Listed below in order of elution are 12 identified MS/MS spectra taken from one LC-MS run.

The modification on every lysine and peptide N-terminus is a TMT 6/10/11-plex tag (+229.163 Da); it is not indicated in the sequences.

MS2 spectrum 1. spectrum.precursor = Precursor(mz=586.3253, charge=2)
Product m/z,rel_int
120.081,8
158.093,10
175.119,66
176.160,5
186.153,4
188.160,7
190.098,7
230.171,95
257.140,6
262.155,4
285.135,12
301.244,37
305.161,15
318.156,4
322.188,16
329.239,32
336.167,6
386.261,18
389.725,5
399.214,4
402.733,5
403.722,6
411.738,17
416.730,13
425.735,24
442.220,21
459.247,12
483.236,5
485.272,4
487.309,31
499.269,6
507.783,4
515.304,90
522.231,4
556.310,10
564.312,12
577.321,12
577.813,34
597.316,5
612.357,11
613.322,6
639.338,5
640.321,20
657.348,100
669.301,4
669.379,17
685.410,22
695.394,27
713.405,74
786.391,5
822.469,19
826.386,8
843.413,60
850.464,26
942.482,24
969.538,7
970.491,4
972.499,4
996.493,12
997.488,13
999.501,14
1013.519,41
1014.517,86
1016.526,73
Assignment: VGEPTHFR
Posterior probability: 99%
Modifications: only the fixed ones
Precursor error: +1.0 ppm
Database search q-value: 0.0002
Organism: Drosophila melanogaster
Fragment ions:
120.081	imm(F)
158.093	y1-NH3
175.119	y1
230.171	cleaved tag
257.140	internal HF-CO
285.135	internal HF
301.244	a1
305.161	y2-NH3
318.156	internal PTH-H2O
322.188	y2
329.239	b1
336.167	internal PTH
386.261	b2
416.730	b6-H2O 2+
425.735	b6 2+
442.220	y3-NH3
459.247	y3
483.236	internal PTHF
487.309	a3
499.269	b7 2+
515.304	b3
577.321	precursor-H2O 2+
577.813	precursor-NH3 2+
612.357	b4
639.338	y5-H2O
640.321	y5-NH3
657.348	y5
685.410	a5
695.394	b5-H2O
713.405	b5
786.391	y6
822.469	a6
826.386	y7-NH3
843.413	y7
850.464	b6

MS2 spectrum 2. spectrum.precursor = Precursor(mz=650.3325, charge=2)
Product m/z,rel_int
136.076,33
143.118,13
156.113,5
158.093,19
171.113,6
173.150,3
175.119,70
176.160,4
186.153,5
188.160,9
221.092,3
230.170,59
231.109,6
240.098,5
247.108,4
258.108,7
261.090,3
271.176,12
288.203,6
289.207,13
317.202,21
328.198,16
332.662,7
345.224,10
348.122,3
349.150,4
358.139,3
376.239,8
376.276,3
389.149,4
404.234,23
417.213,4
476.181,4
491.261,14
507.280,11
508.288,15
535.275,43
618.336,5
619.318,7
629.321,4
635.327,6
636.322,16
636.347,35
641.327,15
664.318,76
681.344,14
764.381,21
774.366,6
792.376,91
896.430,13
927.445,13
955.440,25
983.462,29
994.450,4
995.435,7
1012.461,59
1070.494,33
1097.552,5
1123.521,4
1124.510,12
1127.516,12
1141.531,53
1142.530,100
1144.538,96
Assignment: SSMEQYGIR
Posterior probability: 99%
Modifications: only the fixed ones
Precursor error: +1.0 ppm
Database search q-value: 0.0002
Fragment ions:
136.076	imm(Y)
143.118	internal GI-CO
158.093	y1-NH3
171.113	internal GI
175.119	y1
221.092	internal YG
230.170	cleaved tag
240.098	internal EQ-H2O
258.108	internal EQ
261.090	internal ME
271.176	y2-NH3
288.203	y2
289.207	a1
317.202	b1
328.198	y3-NH3
345.224	y3
348.122	internal SME
349.150	internal QYG
376.239	a2
389.149	internal MEQ
404.234	b2
476.181	internal SMEQ
491.261	y4-NH3
507.280	a3
508.288	y4
535.275	b3
619.318	y5-NH3
636.322	a4
636.347	y5
641.327	precursor-H2O 2+
664.318	b4
764.381	a5
774.366	b5-H2O
792.376	b5
896.430	y7
927.445	a6
955.440	b6
983.462	y8
994.450	b7-H2O
995.435	b7-NH3
1012.461	b7

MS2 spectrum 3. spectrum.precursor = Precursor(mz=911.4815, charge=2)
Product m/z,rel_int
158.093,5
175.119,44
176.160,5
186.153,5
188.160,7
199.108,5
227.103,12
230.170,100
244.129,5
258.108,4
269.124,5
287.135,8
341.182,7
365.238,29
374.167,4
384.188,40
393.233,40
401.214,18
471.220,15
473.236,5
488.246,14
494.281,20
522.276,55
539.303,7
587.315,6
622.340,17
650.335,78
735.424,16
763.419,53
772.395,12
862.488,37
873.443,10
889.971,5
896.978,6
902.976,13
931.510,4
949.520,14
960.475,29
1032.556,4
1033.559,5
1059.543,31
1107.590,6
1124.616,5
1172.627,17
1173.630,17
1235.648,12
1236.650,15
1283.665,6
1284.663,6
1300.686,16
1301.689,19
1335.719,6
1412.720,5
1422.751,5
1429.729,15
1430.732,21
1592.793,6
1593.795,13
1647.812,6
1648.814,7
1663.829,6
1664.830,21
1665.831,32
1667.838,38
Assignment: YEQIVSTGQVSPER
Posterior probability: 99%
Modifications: only the fixed ones
Precursor error: +0.7 ppm
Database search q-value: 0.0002
Fragment ions:
158.093	y1-NH3
175.119	y1
199.108	internal PE-CO
227.103	internal PE
230.170	cleaved tag
258.108	internal EQ
287.135	y2-NH3
365.238	a1
374.167	internal STGQ
384.188	y3-NH3
393.233	b1
401.214	y3
471.220	y4-NH3
488.246	y4
494.281	a2
522.276	b2
587.315	y5
622.340	a3
650.335	b3
735.424	a4
763.419	b4
772.395	y7
862.488	b5
873.443	y8
902.976	precursor-NH3 2+
931.510	b6-H2O
949.520	b6
960.475	y9
1032.556	b7-H2O
1033.559	b7-H2O iso1
1059.543	y10
1107.590	b8
1172.627	y11
1173.630	y11 iso1
1235.648	b9
1236.650	b9 iso1
1283.665	y12-NH3
1284.663	y12-NH3 iso1
1300.686	y12
1301.689	y12 iso1
1429.729	y13
1430.732	y13 iso1

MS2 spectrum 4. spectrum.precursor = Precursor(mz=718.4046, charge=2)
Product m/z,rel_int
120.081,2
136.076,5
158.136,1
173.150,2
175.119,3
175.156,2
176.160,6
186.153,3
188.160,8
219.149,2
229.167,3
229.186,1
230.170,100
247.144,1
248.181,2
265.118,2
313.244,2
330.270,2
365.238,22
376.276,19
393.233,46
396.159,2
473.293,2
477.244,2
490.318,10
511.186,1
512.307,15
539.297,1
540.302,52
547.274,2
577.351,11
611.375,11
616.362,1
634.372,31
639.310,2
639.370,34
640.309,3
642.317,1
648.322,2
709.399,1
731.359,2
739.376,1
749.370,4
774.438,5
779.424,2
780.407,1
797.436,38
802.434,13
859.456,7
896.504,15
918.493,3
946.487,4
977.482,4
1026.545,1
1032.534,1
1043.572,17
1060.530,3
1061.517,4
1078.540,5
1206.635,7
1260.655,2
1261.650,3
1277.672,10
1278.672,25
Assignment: YFVYGSNK
Posterior probability: 99%
Modifications: only the fixed ones
Precursor error: +2.3 ppm
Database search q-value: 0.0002
Organism: Drosophila melanogaster
Fragment ions:
120.081	imm(F)
136.076	imm(Y)
219.149	internal FV-CO
230.170	cleaved tag
247.144	internal FV
365.238	a1
376.276	y1
393.233	b1
473.293	y2-NH3
490.318	y2
512.307	a2
540.302	b2
577.351	y3
611.375	a3
616.362	y4-H2O
634.372	y4
639.370	b3
709.399	precursor-H2O 2+
774.438	a4
779.424	y5-H2O
780.407	y5-NH3
797.436	y5
802.434	b4
859.456	b5
896.504	y6
918.493	a6
946.487	b6
1026.545	y7-NH3
1032.534	a7
1043.572	y7
1060.530	b7

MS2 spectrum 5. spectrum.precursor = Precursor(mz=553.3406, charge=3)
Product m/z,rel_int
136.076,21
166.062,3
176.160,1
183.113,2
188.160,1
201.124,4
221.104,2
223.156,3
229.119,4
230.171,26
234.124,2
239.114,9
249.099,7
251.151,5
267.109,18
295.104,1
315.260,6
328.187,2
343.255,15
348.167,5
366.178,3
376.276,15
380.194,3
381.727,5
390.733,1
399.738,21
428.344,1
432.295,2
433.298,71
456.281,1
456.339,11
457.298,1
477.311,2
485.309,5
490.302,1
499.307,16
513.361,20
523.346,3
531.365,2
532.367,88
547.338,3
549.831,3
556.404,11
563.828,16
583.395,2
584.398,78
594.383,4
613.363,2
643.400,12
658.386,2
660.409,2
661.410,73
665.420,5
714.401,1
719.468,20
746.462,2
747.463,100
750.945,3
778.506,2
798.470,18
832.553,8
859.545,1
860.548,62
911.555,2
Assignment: LLGAYLHEVGK
Posterior probability: 99%
Modifications: only the fixed ones
Precursor error: +1.9 ppm
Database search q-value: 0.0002
Fragment ions:
136.076	imm(Y)
201.124	internal EV-CO
223.156	internal LH-CO
229.119	internal EV
230.171	cleaved tag
239.114	internal HE-CO
249.099	internal HE-H2O
251.151	internal LH
267.109	internal HE
315.260	a1
343.255	b1
348.167	internal HEV-H2O
366.178	internal HEV
376.276	y1
380.194	internal LHE
390.733	y5-H2O 2+
399.738	y5 2+
428.344	a2
433.298	y2
456.281	y6 2+
456.339	b2
490.302	b7-H2O 2+
499.307	b7 2+
513.361	b3
532.367	y3
547.338	precursor-H2O 3+
556.404	a4
563.828	b8 2+
584.398	b4
613.363	b9 2+
643.400	y4-H2O
658.386	y10 2+
661.410	y4
719.468	a5
747.463	b5
798.470	y5
832.553	a6
860.548	b6
911.555	y6

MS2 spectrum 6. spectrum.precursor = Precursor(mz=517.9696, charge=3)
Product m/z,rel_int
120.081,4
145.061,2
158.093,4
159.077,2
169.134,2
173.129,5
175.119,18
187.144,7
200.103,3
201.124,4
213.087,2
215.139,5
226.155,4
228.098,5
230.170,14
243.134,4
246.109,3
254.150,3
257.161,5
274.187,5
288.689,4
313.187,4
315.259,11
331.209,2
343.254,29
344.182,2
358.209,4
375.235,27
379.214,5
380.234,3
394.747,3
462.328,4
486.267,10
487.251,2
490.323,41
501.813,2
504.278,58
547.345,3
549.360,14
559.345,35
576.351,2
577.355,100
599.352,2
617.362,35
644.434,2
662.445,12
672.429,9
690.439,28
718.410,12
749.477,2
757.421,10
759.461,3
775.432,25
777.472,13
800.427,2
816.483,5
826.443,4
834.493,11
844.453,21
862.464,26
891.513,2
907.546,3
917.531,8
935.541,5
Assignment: IFSLSGTLETVR
Posterior probability: 99%
Modifications: only the fixed ones
Precursor error: -0.1 ppm
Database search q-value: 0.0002
Organism: Drosophila melanogaster
Fragment ions:
120.081	imm(F)
145.061	internal SG
158.093	y1-NH3
159.077	internal GT
173.129	internal SL-CO
175.119	y1
187.144	internal TL-CO
201.124	internal SL
215.139	internal TL
228.098	internal SGT-H2O
230.170	cleaved tag
243.134	internal LE
246.109	internal SGT
257.161	y2-NH3
274.187	y2
315.259	a1
343.254	b1
344.182	internal TLE
358.209	y3-NH3
375.235	y3
379.214	y7-H2O 2+
462.328	a2
486.267	y4-H2O
487.251	y4-NH3
490.323	b2
504.278	y4
549.360	a3
559.345	b3-H2O
577.355	b3
599.352	y5-H2O
617.362	y5
662.445	a4
672.429	b4-H2O
690.439	b4
718.410	y6
749.477	a5
757.421	y7-H2O
759.461	b5-H2O
775.432	y7
777.472	b5
816.483	b6-H2O
834.493	b6
844.453	y8-H2O
862.464	y8
907.546	a7
917.531	b7-H2O
935.541	b7

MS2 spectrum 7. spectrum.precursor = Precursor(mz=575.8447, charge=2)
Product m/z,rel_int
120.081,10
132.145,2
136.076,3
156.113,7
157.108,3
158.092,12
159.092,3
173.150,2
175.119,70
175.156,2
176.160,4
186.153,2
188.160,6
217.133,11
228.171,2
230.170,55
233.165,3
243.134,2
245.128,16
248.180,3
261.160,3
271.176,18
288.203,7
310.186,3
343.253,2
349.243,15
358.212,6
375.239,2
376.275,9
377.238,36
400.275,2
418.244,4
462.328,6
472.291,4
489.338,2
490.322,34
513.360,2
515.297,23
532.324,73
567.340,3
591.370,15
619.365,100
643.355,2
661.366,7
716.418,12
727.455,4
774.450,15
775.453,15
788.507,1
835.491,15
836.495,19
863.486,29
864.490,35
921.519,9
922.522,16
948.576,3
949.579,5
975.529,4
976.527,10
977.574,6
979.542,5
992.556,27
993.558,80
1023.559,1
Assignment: FLEPFLR
Posterior probability: 99%
Modifications: only the fixed ones
Precursor error: -0.1 ppm
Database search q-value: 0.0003
Fragment ions:
120.081	imm(F)
157.108	y1-H2O
158.092	y1-NH3
175.119	y1
217.133	internal PF-CO
230.170	cleaved tag
233.165	internal FL-CO
243.134	internal LE
245.128	internal PF
261.160	internal FL
271.176	y2-NH3
288.203	y2
349.243	a1
358.212	internal PFL
377.238	b1
418.244	y3-NH3
462.328	a2
490.322	b2
515.297	y4-NH3
532.324	y4
591.370	a3
619.365	b3
643.355	y5-H2O
661.366	y5
716.418	b4
774.450	y6
835.491	a5
863.486	b5

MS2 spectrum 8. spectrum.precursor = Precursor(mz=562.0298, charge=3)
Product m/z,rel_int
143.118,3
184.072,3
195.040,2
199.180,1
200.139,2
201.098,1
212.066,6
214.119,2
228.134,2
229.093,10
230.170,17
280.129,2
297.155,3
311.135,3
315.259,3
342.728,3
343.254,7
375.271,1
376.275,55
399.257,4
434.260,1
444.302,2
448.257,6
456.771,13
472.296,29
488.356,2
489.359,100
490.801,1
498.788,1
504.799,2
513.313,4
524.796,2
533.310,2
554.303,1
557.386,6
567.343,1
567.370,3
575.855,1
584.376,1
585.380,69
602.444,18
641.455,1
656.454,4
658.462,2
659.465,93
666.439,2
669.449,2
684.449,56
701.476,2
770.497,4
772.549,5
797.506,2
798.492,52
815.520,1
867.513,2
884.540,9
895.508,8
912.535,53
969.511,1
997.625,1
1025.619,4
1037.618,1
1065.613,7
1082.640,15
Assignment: IELVNNLGILK
Posterior probability: 99%
Modifications: only the fixed ones
Precursor error: -1.5 ppm
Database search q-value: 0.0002
Organism: Drosophila melanogaster
Fragment ions:
200.139	internal NL-CO
201.098	internal NN-CO
214.119	internal VN
228.134	internal NL
229.093	internal NN
230.170	cleaved tag
315.259	a1
343.254	b1
376.275	y1
444.302	a2
472.296	b2
489.359	y2
557.386	a3
567.370	b3-H2O
585.380	b3
602.444	y3
641.455	y4-H2O
656.454	a4
659.465	y4
666.439	b4-H2O
684.449	b4
770.497	a5
772.549	y5
798.492	b5
884.540	a6
895.508	b6-NH3
912.535	b6
997.625	a7
1025.619	b7
1065.613	b8-NH3
1082.640	b8

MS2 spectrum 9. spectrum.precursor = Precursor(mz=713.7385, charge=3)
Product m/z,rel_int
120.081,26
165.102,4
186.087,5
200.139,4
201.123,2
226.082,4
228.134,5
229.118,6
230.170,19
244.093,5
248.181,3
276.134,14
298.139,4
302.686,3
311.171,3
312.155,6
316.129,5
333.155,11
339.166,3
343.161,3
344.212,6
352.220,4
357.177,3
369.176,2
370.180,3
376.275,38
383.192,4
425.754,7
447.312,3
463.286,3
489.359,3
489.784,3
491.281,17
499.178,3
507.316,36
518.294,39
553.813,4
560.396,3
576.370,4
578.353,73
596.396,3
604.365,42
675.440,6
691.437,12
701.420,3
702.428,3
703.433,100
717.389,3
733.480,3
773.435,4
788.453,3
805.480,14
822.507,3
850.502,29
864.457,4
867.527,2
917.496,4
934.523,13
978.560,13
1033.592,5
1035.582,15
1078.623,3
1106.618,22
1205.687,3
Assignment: NFLVFQGAVENIAMK
Posterior probability: 99%
Modifications: only the fixed ones
Precursor error: -1.3 ppm
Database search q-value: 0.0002
Organism: Drosophila melanogaster
Fragment ions:
120.081	imm(F)
186.087	internal QG
200.139	internal NI-CO
201.123	internal VE-CO
226.082	internal EN-H2O
228.134	internal NI
229.118	internal VE
230.170	cleaved tag
244.093	internal EN
276.134	internal FQ
333.155	internal FQG
339.166	internal ENI-H2O
343.161	internal VEN
344.212	b1
357.177	internal ENI
376.275	y1
463.286	a2
491.281	b2
507.316	y2
576.370	a3
578.353	y3
604.365	b3
675.440	a4
691.437	y4
703.433	b4
788.453	y5-NH3
805.480	y5
822.507	a5
850.502	b5
917.496	y6-NH3
934.523	y6
978.560	b6
1033.592	y7
1035.582	b7
1078.623	a8
1106.618	b8
1205.687	b9

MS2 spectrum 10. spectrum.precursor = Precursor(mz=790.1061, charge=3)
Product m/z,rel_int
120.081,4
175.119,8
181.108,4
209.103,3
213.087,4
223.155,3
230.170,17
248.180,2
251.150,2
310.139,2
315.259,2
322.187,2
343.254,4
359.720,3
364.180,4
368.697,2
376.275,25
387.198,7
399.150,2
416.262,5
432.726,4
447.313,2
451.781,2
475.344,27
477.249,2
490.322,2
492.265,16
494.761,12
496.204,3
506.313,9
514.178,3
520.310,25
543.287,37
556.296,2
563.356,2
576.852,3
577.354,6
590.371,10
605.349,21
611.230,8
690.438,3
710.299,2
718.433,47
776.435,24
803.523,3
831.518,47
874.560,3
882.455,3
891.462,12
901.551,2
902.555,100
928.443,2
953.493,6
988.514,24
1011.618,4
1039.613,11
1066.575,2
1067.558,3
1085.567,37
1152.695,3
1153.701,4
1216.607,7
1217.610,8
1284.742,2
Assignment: FDILLAHIMPPDGEDVK
Posterior probability: 99%
Modifications: only the fixed ones
Precursor error: +2.1 ppm
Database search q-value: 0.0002
Organism: Drosophila melanogaster
Fragment ions:
120.081	imm(F)
181.108	internal AH-CO
209.103	internal AH
213.087	internal PD
223.155	internal HI-CO
230.170	cleaved tag
251.150	internal HI
310.139	internal PPD
322.187	internal LAH
376.275	y1
399.150	internal PDGE
475.344	y2
492.265	b2
494.761	y7 2+
496.204	internal PPDGE
514.178	internal PDGED
520.310	b7 2+
543.287	y8 2+
576.852	b8 2+
577.354	a3
590.371	y3
605.349	b3
611.230	internal PPDGED
690.438	a4
718.433	b4
776.435	y5
803.523	a5
831.518	b5
874.560	a6
891.462	y6
902.555	b6
988.514	y7
1011.618	a7
1039.613	b7
1067.558	y8-H2O
1085.567	y8
1152.695	b8
1216.607	y9
1217.610	y9 iso1

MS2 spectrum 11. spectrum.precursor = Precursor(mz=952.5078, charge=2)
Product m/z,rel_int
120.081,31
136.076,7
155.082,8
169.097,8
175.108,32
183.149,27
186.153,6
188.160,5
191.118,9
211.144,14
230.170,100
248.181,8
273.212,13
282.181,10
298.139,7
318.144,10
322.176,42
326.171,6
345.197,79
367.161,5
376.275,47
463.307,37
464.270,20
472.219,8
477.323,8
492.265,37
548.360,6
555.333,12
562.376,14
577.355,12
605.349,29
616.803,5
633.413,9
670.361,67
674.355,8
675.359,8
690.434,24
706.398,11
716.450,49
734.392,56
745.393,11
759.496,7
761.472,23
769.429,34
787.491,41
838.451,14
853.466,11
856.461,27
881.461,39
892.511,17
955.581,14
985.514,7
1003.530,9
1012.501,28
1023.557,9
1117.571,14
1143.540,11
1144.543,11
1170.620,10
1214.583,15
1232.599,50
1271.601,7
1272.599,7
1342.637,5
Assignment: DFLEFMMAGAVSK
Posterior probability: 99%
Modifications: only the fixed ones
Precursor error: +1.1 ppm
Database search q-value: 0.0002
Organism: Drosophila melanogaster
Fragment ions:
120.081	imm(F)
230.170	cleaved tag
345.197	b1
376.275	y1
463.307	y2
464.270	a2
492.265	b2
562.376	y3
577.355	a3
605.349	b3
633.413	y4
690.434	y5
706.398	a4
734.392	b4
761.472	y6
853.466	a5
881.461	b5
892.511	y7
1012.501	b6
1023.557	y8
1143.540	b7
1144.543	b7 iso1
1170.620	y9
1214.583	b8
1271.601	b9
1272.599	b9 iso1
1342.637	b10

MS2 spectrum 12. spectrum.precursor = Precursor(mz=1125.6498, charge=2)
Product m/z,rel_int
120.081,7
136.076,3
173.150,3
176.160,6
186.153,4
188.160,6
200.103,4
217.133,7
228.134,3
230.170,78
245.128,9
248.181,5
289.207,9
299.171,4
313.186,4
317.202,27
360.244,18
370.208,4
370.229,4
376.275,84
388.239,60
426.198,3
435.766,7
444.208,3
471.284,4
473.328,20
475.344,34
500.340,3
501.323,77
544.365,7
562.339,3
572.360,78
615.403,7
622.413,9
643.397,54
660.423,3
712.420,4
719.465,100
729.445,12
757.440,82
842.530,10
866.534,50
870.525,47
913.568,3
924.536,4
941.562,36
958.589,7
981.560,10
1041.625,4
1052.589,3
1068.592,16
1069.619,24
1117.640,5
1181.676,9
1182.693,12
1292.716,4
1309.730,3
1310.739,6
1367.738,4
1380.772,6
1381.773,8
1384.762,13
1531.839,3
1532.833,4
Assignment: SALAANLAQLSDFPFVK
Posterior probability: 99%
Modifications: only the fixed ones
Precursor error: +1.1 ppm
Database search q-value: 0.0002
Organism: Drosophila melanogaster
Fragment ions:
120.081	imm(F)
200.103	internal AQ
217.133	internal FP-CO
228.134	internal NL
230.170	cleaved tag
245.128	internal FP
289.207	a1
299.171	internal ANL
313.186	internal LAQ
317.202	b1
360.244	a2
370.208	internal LAAN
370.229	b2-H2O
376.275	y1
388.239	b2
444.208	internal QLSD
473.328	a3
475.344	y2
501.323	b3
544.365	a4
572.360	b4
615.403	a5
622.413	y3
643.397	b5
719.465	y4
729.445	a6
757.440	b6
842.530	a7
866.534	y5
870.525	b7
913.568	a8
924.536	b8-NH3
941.562	b8
981.560	y6
1041.625	a9
1052.589	b9-NH3
1068.592	y7
1069.619	b9
1181.676	y8
1182.693	b10
1292.716	y9-NH3
1309.730	y9
1367.738	b12-NH3
1380.772	y10
1381.773	y10 iso1
1384.762	b12
1531.839	b13
1532.833	b13 iso1

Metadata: Sample: Drosophila melanogaster. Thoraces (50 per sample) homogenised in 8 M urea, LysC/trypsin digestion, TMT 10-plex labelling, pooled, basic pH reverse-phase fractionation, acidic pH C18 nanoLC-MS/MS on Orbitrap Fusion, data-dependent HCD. Sample conditions: run type: fraction series; strain: w1118; material: thorax (skeletal muscle), male; mixed conditions: age 1 week and 8 weeks; fraction: 14. Digestion: trypsin. The fragmentation method was HCD, and the measurements were made on Orbitrap Fusion.